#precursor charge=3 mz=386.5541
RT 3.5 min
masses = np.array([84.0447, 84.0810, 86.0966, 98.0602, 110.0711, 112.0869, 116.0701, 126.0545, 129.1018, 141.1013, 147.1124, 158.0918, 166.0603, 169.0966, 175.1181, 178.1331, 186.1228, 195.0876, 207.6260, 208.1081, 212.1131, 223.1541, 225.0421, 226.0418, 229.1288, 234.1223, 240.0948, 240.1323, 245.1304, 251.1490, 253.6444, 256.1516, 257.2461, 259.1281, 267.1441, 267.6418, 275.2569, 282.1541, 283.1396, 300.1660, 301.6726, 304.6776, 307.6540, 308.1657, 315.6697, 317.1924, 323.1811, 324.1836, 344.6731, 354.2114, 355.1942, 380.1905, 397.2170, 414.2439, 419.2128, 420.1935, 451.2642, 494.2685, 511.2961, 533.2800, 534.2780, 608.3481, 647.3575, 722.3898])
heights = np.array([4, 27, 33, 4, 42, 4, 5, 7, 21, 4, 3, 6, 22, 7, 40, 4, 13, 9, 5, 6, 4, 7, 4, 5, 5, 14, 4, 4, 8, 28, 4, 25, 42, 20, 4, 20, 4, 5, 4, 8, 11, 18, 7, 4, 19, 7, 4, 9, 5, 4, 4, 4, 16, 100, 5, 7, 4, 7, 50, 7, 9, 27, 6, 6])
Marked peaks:
175.12 → y1
317.19 → y3
414.24 → y4
207.63 → y4(2+)
511.30 → y5
256.15 → y5(2+)
608.35 → y6
304.68 → y6(2+)
722.39 → y7
251.15 → b2
647.36 → b6
324.18 → b6(2+)
158.09 → y1-NH3
229.13 → y2-NH3
300.17 → y3-NH3
397.22 → y4-NH3
494.27 → y5-NH3
533.28 → b5-NH3
267.14 → b5-NH3(2+)
315.67 → b6-NH3(2+)
223.15 → a2
141.10 → int(PA-CO)
169.10 → int(PA)
186.12 → int(GK)
195.09 → int(HG)
240.13 → int(PAA)
323.18 → int(HGK)
84.08 → immonium K-NH3
86.10 → immonium L/I
110.07 → immonium H
112.09 → immonium R-NH3
ID: IHGKNPPPAAR (confidence 0.99)
Formula: C51H84N18O13 | Mass error: -5.2 ppm | Share of listed intensity explained: 66% | Backbone bonds with an ion: 7 of 10 | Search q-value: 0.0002 | Protein match: Iron-containing redox enzyme family protein (NITMOv2_2372, A0A0K2GDV4) | Species: Nitrospira moscoviensis

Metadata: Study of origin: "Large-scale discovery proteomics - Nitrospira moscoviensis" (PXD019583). The sample originates from Nitrospira moscoviensis. The sample: run type: fraction series; strain: M-1; genome: NZ_CP011801.1; material: cells; medium: NOB mineral salts medium with nitrite; setting: membrane bioreactor, steady state; extract: soluble protein fraction, high pH reversed-phase fractionated; fraction: high pH fraction 3. The digestion used trypsin. The mass spectrometer was Q Exactive.